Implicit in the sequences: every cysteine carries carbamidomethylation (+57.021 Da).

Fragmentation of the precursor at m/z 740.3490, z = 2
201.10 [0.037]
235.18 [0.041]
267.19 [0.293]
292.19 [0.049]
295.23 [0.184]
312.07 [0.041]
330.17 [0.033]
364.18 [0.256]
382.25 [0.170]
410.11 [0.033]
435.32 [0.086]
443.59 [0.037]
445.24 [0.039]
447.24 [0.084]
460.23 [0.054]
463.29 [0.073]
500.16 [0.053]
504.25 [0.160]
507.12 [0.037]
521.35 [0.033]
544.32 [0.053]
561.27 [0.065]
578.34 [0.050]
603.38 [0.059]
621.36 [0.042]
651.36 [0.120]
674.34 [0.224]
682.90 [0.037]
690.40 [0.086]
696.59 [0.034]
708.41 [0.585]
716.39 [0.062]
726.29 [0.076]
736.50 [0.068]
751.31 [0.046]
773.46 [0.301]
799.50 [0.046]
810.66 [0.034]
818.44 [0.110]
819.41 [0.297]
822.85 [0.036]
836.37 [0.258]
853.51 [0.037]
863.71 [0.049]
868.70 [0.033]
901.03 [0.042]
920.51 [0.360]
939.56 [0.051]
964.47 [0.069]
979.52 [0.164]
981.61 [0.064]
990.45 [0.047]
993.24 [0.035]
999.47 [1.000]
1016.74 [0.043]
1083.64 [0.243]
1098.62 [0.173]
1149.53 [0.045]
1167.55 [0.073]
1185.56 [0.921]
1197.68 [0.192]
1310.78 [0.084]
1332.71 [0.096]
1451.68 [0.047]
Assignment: FFSVYQGFGGNEK
Chance of being right: 99%
Other candidates: none in contention
Modifications: none; Molecular formula: C70H94N16O20; Monoisotopic mass: 1478.6830 Da; Explained intensity: 60%; Precursor neutral mass: 1478.683 Da; Order not fixed by the main ion series: G10-K13
Fragment ions: 267.19 = a2 | 295.23 = b2 | 364.18 = b3-18 | 382.25 = b3 | 447.24 = y4 | 463.29 = b4-18 | 504.25 = y5 | 651.36 = y6 | 690.40 = y7-18 | 708.41 = y7 | 818.44 = y8-18 | 819.41 = y8-17 | 836.37 = y8 | 981.61 = y9-18 | 999.47 = y9 | 1098.62 = y10 | 1167.55 = y11-18 | 1185.56 = y11 | 1332.71 = y12

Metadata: Conditions of this sample: run type: fraction series; organism: Candidatus Nanohaloarchaeum antarcticus with Halorubrum lacusprofundi (enrichment co-culture); material: cells (whole cell protein extract); extract: SDS-PAGE gel slice, in-gel trypsin digest; fraction: gel slice below 52 kDa. Protease: trypsin. Data were collected on Orbitrap Fusion Lumos. Fragment tolerance: 0.5 m/z.